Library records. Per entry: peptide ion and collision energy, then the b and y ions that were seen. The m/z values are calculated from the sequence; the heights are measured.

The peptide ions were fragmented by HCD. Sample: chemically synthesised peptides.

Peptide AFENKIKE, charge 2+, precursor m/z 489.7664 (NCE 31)
148.060;28 "y1"
219.113;48 "b2"
276.155;55 "y2"
454.248;32 "y7^2+"
517.334;14 "y4"
631.377;45 "y5"
703.377;26 "b6"
760.420;100 "y6"
907.488;20 "y7"

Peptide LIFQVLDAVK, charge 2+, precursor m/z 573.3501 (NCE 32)
147.113;16 "y1"
227.175;47 "b2"
246.181;7 "y2"
273.168;3 "y5^2+"
317.218;17 "y3"
374.244;4 "b3"
432.245;18 "y4"
460.266;12 "y8^2+"
502.302;3 "b4"
545.329;28 "y5"
601.371;3 "b5"
644.398;54 "y6"
772.456;23 "y7"
919.525;100 "y8"
1032.609;5 "y9"

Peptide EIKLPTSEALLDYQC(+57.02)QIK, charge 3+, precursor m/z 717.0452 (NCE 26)
147.113;34 "y1"
243.134;9 "b2"
260.197;18 "y2"
388.255;8 "y3"
420.208;7 "y6^2+"
449.748;15 "b8^2+"
485.266;26 "b9^2+"
534.263;11 "y8^2+"
541.808;13 "b10^2+"
548.286;25 "y4"
655.864;9 "b12^2+"
676.345;25 "y5"
833.411;8 "y14^2+"
839.408;52 "y6"
881.440;12 "b15^2+"
898.488;7 "b8"
954.435;100 "y7"
969.525;34 "b9"
1067.519;49 "y8"
1082.609;24 "b10"
1180.603;11 "y9"

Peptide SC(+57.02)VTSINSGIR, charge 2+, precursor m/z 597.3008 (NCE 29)
175.119;6 "y1"
248.070;65 "b2"
345.224;3 "y3"
347.138;16 "b3"
432.257;7 "y4"
448.186;7 "b4"
546.299;21 "y5"
659.383;17 "y6"
746.416;41 "y7"
847.463;100 "y8"
946.532;59 "y9"

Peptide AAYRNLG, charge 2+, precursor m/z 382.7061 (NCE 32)
143.081;17 "b2"
189.123;4 "y2"
459.267;19 "y4"
462.246;11 "b4"
576.289;27 "b5"
622.331;100 "y5"
693.368;46 "y6"

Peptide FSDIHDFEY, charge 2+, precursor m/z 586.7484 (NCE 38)
182.081;100 "y1"
235.108;30 "b2"
300.642;3 "b5^2+"
311.124;2 "y2"
350.135;26 "b3"
358.156;9 "b6^2+"
600.278;19 "b5"
710.278;12 "y5"
715.305;47 "b6"
823.362;3 "y6"
862.373;8 "b7"
938.389;2 "y7"
991.416;2 "b8"
1025.421;3 "y8"

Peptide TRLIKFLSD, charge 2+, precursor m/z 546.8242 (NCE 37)
134.045;12 "y1"
221.077;56 "y2"
258.156;17 "b2"
334.161;5 "y3"
371.240;93 "b3"
380.247;43 "b6^2+"
436.789;28 "b7^2+"
480.305;5 "b8^2+"
481.229;1 "y4"
484.324;52 "b4"
609.324;7 "y5"
612.419;100 "b5"
759.488;41 "b6"
872.572;14 "b7"